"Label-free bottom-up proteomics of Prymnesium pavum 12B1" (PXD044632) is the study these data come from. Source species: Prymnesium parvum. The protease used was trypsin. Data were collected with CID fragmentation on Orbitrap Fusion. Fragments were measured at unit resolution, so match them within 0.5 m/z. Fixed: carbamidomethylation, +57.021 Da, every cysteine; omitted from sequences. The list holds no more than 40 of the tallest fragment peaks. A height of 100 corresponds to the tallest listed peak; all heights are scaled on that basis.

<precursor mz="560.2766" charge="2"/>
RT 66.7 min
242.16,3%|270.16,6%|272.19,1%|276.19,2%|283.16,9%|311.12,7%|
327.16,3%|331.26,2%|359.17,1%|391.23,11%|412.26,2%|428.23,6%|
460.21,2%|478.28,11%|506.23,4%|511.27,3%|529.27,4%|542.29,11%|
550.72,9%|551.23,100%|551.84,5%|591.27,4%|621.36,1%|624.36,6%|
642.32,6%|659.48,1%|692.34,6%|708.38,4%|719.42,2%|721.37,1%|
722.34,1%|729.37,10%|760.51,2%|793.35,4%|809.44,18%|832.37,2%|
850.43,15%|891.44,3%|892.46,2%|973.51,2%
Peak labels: y2 276.19; y3 391.23; y4 478.28; y5 591.27; y6 692.34; y7 793.35; y8 850.43; b3 270.16; b4 327.16; b5 428.23; b6 529.27; b7 642.32; b8 729.37; b10 973.51; y8-H2O 832.37; b6-H2O 511.27; b7-H2O 624.36; a3 242.16; parent-H2O++ 551.23
Interpretation: [Formyl]-AGLGTTLSDEK
Confidence in the match: probable
Not ruled out: none
Modified residues: formylation on the N-terminus
Formula: C46H78N12O20
Precursor mass error: -6.1 ppm
Bonds covered: 8 of 10
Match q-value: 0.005
Source protein: fructose-bisphosphate aldolase (AB1Y20_017193, A0AB34IAX9)
Location: 6-16
Organism: Prymnesium parvum
Residues whose order the peaks leave open: A1-L3